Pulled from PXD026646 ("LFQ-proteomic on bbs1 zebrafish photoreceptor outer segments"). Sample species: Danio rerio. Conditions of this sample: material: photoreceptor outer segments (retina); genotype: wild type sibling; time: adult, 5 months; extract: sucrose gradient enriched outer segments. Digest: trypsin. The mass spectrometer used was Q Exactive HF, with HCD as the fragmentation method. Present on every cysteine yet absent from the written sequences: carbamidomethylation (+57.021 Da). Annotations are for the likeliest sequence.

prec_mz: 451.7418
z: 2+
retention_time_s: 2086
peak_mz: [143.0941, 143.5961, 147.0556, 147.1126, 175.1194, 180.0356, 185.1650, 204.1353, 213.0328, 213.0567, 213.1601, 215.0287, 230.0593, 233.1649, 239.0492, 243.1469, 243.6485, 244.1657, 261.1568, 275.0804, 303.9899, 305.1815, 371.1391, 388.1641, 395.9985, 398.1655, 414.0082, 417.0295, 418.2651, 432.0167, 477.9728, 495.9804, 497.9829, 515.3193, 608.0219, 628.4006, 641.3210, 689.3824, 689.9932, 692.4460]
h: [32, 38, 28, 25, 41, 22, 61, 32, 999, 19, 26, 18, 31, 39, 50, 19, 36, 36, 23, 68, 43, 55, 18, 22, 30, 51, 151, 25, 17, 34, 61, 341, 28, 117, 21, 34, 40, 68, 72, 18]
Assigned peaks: 147.1126 is y1 | 204.1353 is y2 | 305.1815 is y3 | 418.2651 is y4 | 515.3193 is y5 | 628.4006 is y6 | 275.0804 is b2 | 388.1641 is b3 | 371.1391 is b3-NH3
Interpretation: CNLPLTGK
Conf.: probable
PTMs: only the fixed ones
Elemental formula: C38H67N11O12S
Precursor mass error: -0.1 ppm
Bonds covered: 6 of 7
Protein match: Succinyl-CoA:3-ketoacid-coenzyme A transferase (oxct1a, Q6AZB2)
Protein's organism: Danio rerio